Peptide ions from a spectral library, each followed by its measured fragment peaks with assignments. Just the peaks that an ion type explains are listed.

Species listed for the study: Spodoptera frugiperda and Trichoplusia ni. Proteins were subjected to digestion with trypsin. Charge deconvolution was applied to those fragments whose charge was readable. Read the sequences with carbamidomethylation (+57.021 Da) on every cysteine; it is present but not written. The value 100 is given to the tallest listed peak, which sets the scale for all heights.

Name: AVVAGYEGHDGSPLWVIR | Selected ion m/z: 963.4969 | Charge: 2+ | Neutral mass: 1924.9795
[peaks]
143.119 / 10.8 [a2]
171.113 / 31.2 [b2]
175.119 / 28.9 [y1]
270.181 / 26.3 [b3]
927.536 / 100.0 [y8]
1042.566 / 47.8 [y9]
1236.650 / 56.7 [y11]
1365.677 / 24.0 [y12]
1528.766 / 18.9 [y13]
1585.752 / 27.4 [y14]
$$$$
P(correct): 0.99